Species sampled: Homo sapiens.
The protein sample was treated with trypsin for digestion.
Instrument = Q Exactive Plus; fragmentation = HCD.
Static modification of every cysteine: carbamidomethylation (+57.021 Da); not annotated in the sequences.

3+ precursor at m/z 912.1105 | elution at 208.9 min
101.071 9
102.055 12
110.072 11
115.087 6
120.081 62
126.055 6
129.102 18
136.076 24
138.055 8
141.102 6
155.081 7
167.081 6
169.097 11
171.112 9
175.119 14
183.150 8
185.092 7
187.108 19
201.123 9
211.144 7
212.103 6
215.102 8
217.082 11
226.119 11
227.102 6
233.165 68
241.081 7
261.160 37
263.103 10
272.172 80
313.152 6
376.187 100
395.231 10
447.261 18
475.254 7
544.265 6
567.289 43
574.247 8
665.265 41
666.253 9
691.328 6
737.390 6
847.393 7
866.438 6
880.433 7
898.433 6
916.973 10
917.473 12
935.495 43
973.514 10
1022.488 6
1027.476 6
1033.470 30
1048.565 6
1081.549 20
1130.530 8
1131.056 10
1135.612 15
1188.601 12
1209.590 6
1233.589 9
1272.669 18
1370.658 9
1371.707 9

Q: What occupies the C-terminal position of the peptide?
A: That is arginine (R).

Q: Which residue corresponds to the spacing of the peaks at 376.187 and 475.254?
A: Here the gap is 99.067, a match for valine (V) with its residue mass of 99.068.

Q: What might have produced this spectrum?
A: LFDVSEITSAAMVHSLPTAVPES[Phospho]PR - 99%

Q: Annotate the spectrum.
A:
imm(E)	102.055
imm(H)	110.072
imm(F)	120.081
int. VS-H2O	169.097
int. AV	171.112
y1	175.119
int. LP-CO	183.150
int. VS	187.108
int. SL	201.123
int. LP	211.144
int. DV	215.102
int. SE	217.082
int. PE	227.102
a2	233.165
b2	261.160
int. FD	263.103
y2	272.172
b3	376.187
a4	447.261
b4	475.254
y5-H3PO4	567.289
y5	665.265
b6	691.328
y7-H3PO4	737.390
y17-H3PO4²⁺	866.438
y18-H3PO4²⁺	916.973
y18-H3PO4²⁺ iso1	917.473
y9-H3PO4	935.495
y19-H3PO4²⁺	973.514
y9	1033.470
y21-H3PO4²⁺	1081.549
y21²⁺	1130.530
y11-H3PO4	1135.612
y23-H3PO4²⁺	1188.601
y11	1233.589
y12-H3PO4	1272.669
y12	1370.658

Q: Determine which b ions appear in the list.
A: b2, b3, b4 and b6.

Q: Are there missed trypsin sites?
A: None present.